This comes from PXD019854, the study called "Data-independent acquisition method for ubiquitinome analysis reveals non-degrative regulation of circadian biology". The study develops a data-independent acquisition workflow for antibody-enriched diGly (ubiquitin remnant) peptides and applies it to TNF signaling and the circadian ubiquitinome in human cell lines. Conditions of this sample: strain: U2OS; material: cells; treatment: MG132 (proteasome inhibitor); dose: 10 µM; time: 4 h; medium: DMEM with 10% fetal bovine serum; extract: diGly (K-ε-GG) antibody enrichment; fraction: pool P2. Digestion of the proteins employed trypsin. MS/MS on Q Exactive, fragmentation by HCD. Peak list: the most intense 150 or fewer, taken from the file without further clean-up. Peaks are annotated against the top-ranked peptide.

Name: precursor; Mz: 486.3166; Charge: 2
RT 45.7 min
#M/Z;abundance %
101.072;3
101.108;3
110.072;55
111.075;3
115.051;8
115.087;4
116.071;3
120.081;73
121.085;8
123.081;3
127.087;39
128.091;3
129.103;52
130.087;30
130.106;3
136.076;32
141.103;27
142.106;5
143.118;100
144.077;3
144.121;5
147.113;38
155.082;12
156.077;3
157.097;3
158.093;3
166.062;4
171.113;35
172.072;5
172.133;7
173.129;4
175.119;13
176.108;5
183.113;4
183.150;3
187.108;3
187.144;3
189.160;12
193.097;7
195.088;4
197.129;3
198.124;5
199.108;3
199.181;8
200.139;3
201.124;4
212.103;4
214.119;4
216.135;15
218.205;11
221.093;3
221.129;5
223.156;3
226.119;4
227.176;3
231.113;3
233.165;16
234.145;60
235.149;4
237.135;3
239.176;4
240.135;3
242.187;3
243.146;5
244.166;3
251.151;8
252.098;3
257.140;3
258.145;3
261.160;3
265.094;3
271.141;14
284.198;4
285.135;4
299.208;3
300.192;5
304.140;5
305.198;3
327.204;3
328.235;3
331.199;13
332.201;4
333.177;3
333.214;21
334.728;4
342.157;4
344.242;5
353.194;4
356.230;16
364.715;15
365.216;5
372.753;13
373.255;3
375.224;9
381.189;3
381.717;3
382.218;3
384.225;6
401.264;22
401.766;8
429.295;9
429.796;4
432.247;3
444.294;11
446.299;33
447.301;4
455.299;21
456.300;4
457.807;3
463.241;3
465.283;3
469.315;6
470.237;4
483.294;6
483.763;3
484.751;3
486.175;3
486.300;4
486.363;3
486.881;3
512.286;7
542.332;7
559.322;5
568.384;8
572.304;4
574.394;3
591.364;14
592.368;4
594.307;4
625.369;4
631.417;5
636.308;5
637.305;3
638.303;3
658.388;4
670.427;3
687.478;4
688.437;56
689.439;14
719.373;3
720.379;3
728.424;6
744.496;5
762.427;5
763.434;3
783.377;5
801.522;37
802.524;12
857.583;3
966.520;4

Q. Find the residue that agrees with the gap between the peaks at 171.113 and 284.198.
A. It works out to 113.085, which fits leucine or isoleucine (L/I) (residue mass 113.084).

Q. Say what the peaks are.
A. imm. K = 101.108, y1-H2O+ = 129.103, y1-NH3+ = 130.087, y1-H2O+ M+1 = 130.106, a2+ = 143.118, a2+ M+1 = 144.121, y1+ = 147.113, b2+ = 171.113, y2-H2O+ = 216.135, y2+ = 234.145, y2+ M+1 = 235.149, b3+ = 284.198, internal-LVS = 300.192, y3+ = 333.214, y6++ = 401.264, y6++ M+1 = 401.766, y4+ = 446.299, y4+ M+1 = 447.301, internal-K(+114.04)LV = 455.299, internal-K(+114.04)LV M+1 = 456.300, y7++ = 457.807, internal-LIK(+114.04) = 469.315, internal-K(+114.04)LVS = 542.332, internal-IK(+114.04)LV = 568.384, y5-H2O+ = 670.427, y5+ = 688.437, y5+ M+1 = 689.439, y6+ = 801.522, y6+ M+1 = 802.524

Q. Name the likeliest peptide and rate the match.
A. GLIK(+114.04)LVSK
Estimated confidence: 99%
Other possibilities: none

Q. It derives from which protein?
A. Small ribosomal subunit protein eS25 (RPS25, P62851), residues 95 to 102.

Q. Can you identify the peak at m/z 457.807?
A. The ion at m/z 457.807 is y7++, corresponding to the last 7 residues (LIKLVSK), charge 2+.